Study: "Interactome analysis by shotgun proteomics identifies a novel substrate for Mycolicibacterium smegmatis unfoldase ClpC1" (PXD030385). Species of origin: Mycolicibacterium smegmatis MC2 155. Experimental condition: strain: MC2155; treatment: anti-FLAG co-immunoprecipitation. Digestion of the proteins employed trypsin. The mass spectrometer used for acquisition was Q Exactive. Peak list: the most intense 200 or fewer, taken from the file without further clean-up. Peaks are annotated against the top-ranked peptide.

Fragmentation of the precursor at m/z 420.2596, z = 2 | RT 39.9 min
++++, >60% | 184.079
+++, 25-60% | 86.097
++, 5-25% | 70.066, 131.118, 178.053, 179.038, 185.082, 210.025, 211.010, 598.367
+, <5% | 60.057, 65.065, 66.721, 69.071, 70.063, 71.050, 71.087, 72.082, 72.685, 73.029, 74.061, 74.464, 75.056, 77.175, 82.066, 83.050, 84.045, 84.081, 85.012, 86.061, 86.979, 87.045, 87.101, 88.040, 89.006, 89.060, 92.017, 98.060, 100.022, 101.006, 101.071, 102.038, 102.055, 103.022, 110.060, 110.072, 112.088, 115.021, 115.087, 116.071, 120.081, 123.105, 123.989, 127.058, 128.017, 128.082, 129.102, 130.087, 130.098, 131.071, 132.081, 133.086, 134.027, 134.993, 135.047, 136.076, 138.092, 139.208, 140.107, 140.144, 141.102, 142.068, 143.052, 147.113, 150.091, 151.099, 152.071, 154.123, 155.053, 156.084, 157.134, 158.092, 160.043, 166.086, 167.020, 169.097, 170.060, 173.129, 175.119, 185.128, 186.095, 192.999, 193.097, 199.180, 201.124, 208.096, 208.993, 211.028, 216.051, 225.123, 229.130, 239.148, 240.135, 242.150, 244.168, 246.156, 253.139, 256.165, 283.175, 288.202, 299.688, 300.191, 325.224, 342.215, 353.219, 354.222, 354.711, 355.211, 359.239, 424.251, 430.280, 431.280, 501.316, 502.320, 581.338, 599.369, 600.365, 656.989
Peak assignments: imm(P) at 70.066, imm(Q-NH3) at 84.045, imm(L/I) at 86.097, imm(L/I) M+1 at 87.101, imm(Q) at 101.071, imm(R-NH3) at 112.088, y1-NH3 at 158.092, y1 at 175.119, b2-NH3 at 225.123, y2-NH3 at 229.130, internal PAA at 240.135, b2 at 242.150, y2 at 246.156, internal AAL at 256.165, y6++ at 299.688, y6++ M+1 at 300.191, y3-NH3 at 342.215, internal PAAL at 353.219, y3 at 359.239, y4 at 430.280, y4 M+1 at 431.280, y5 at 501.316, y5 M+1 at 502.320, y6-NH3 at 581.338, y6 at 598.367, y6 M+1 at 599.369
Best hit: IQPAALAR (high, 95%)
Formula: C37H66N12O10
Monoisotopic mass: 838.5025 Da
Precursor mass error: +2.6 ppm
Measured neutral mass: 838.505 Da
Order not shown by the fragments: I1-Q2